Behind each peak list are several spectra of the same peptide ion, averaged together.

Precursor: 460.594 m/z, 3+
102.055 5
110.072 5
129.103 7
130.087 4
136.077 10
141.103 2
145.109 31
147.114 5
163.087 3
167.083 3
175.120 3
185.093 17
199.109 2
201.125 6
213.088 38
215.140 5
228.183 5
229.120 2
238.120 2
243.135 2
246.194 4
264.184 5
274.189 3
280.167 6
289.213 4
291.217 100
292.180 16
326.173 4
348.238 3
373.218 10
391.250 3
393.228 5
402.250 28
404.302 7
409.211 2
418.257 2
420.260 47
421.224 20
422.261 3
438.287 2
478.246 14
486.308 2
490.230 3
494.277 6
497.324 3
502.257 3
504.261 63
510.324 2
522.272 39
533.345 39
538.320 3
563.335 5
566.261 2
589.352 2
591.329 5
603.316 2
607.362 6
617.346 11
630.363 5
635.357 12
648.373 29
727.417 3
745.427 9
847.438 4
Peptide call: (+144.10)-FETLPDLEK(+144.10) 99%
Mods: an iTRAQ 4-plex tag on the N-terminus and an iTRAQ 4-plex tag on K9
Explained intensity: 81%
Matched peaks:
Imm-E	102.055
cleaved tag	145.109
int PD-CO	185.093
int DL-CO	201.125
int PD	213.088
int TL	215.140
int DL	229.120
int LE	243.135
a1	264.184
y1-NH3	274.189
y1	291.217
b1	292.180
int LPD	326.173
y5++	373.218
a2	393.228
y2-H2O	402.250
y2	420.260
b2	421.224
a3	494.277
b3-H2O	504.261
b3	522.272
y3	533.345
a4	607.362
b4-H2O	617.346
y4-H2O	630.363
b4	635.357
y4	648.373
y5-H2O	727.417
y5	745.427
b6	847.438

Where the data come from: The sample was obtained from Plasmodium falciparum. Fragmentation technique: HCD.